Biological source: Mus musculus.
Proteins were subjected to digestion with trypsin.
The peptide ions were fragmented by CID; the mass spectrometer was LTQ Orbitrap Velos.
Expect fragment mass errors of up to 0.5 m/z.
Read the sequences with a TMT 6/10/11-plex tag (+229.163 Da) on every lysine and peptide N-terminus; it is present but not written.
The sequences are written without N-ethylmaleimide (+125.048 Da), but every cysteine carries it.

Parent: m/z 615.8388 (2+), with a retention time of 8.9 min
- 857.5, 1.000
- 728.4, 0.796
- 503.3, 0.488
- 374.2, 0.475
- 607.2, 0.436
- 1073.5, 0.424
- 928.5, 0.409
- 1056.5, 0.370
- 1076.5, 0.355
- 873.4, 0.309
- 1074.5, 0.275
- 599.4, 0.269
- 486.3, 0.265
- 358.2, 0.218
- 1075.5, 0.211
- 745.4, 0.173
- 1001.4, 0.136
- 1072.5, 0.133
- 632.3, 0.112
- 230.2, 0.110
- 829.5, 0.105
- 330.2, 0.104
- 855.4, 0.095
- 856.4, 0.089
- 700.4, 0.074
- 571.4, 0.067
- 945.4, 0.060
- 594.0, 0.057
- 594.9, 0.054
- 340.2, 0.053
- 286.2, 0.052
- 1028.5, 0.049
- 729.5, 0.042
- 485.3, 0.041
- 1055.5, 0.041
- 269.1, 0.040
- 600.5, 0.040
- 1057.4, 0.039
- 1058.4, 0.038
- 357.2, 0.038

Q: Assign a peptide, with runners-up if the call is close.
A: {"QQLEEAQR": "99%"}

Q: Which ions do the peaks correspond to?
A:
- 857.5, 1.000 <b_5>
- 728.4, 0.796 <b_4>
- 503.3, 0.488 <y_4>
- 374.2, 0.475 <y_3>
- 607.2, 0.436 <precursor-H2O++>
- 1073.5, 0.424 <?>
- 928.5, 0.409 <b_6>
- 1056.5, 0.370 <b_7>
- 1076.5, 0.355 <?>
- 873.4, 0.309 <y_7>
- 1074.5, 0.275 <?>
- 599.4, 0.269 <b_3>
- 486.3, 0.265 <b_2>
- 358.2, 0.218 <b_1>
- 1075.5, 0.211 <?>
- 745.4, 0.173 <y_6>
- 1001.4, 0.136 <?>
- 1072.5, 0.133 <?>
- 632.3, 0.112 <y_5>
- 230.2, 0.110 <?>
- 829.5, 0.105 <a_5>
- 330.2, 0.104 <a_1>
- 855.4, 0.095 <y_7-H2O>
- 856.4, 0.089 <?>
- 700.4, 0.074 <a_4>
- 571.4, 0.067 <a_3>
- 945.4, 0.060 <?>
- 594.0, 0.057 <?>
- 594.9, 0.054 <?>
- 340.2, 0.053 <?>
- 286.2, 0.052 <y_2-NH3>
- 1028.5, 0.049 <a_7>
- 729.5, 0.042 <b_4 13C>
- 485.3, 0.041 <y_4-H2O>
- 1055.5, 0.041 <?>
- 269.1, 0.040 <?>
- 600.5, 0.040 <b_3 13C>
- 1057.4, 0.039 <b_7 13C>
- 1058.4, 0.038 <?>
- 357.2, 0.038 <y_3-NH3>

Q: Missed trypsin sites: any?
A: Zero missed sites.